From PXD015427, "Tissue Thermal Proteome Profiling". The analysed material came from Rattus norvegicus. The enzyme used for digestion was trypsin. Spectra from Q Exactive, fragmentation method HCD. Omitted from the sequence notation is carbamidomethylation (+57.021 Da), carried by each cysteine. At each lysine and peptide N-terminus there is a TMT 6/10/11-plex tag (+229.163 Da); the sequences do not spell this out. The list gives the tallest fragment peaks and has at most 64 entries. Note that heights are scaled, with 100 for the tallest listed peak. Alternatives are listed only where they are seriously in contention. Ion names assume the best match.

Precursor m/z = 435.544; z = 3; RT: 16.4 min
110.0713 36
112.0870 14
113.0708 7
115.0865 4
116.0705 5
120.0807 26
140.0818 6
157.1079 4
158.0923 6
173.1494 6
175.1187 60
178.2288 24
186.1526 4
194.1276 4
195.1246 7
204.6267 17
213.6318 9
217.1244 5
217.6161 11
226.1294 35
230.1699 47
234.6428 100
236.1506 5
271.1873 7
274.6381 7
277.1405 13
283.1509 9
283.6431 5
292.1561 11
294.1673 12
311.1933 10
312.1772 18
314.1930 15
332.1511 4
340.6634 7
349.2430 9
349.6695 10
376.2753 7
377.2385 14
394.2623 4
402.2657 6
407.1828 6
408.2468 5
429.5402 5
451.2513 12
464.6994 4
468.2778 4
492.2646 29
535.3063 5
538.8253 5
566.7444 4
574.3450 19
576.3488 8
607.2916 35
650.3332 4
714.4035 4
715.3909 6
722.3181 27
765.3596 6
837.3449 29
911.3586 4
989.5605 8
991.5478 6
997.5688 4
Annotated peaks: 175.1187 -> y1 +R, 468.2778 -> y3 +HR, 234.6428 -> y3 2+, 292.1561 -> y4 2+ +D, 349.6695 -> y5 2+ +D, 407.1828 -> y6 2+ +D, 464.6994 -> y7 2+ +D, 377.2385 -> b1 +F, 492.2646 -> b2 +D, 607.2916 -> b3 +D, 722.3181 -> b4 +D, 837.3449 -> b5 +D, 157.1079 -> y1-H2O, 158.0923 -> y1-NH3, 314.1930 -> y2-NH3, 451.2513 -> y3-NH3, 226.1294 -> y3-NH3 2+, 283.1509 -> y4-H2O 2+, 283.6431 -> y4-NH3 2+, 340.6634 -> y5-H2O 2+, 911.3586 -> y7-NH3, 349.2430 -> a1, 429.5402 -> p-H2O 3+, 294.1673 -> int HR, 110.0713 -> imm(H), 112.0870 -> imm(R-NH3), 120.0807 -> imm(F), 230.1699 -> intact tag
Ranking:
1) FDDDDHRR | 0.99
Elemental formula: C51[13C]4H82N17[15N]O19; Calculated monoisotopic mass: 1303.6108 Da; Share of listed intensity explained: 68%; Neutral mass: 1303.610 Da; Order not shown by the fragments: H6-R7